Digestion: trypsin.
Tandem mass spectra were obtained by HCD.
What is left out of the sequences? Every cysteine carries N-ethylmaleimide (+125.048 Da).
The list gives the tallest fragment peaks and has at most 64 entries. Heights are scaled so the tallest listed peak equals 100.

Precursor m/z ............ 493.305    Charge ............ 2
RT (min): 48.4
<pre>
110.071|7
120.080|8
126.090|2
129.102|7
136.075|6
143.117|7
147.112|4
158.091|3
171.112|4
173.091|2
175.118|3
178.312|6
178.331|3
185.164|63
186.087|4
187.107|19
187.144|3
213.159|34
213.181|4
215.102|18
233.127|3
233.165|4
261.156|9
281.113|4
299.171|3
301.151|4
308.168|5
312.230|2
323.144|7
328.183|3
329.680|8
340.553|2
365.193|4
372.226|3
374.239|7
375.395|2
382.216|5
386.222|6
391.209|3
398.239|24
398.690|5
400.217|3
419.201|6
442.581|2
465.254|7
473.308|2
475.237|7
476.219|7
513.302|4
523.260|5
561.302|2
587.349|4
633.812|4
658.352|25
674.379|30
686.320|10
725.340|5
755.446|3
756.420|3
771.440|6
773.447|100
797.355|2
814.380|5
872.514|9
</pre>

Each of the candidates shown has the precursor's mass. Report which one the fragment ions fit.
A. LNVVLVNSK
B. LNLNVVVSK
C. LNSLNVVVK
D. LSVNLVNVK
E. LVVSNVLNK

E - LVVSNVLNK. Ion matches (b and y): 2 for A, 2 for B, 2 for C, 2 for D and 11 for E.

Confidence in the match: 0.99
Peak assignments: y1-H2O+ (129.102), y1+ (147.112), a2+ (185.164), VS internal (187.107), b2+ (213.159), y2+ (261.156), VSN internal (301.151), b3+ (312.230), y3+ (374.239), VVSN internal (400.217), y4+ (473.308), b5+ (513.302), y5+ (587.349), y6+ (674.379), y7-H2O+ (755.446), y7-NH3+ (756.420), y7+ (773.447), y8+ (872.514)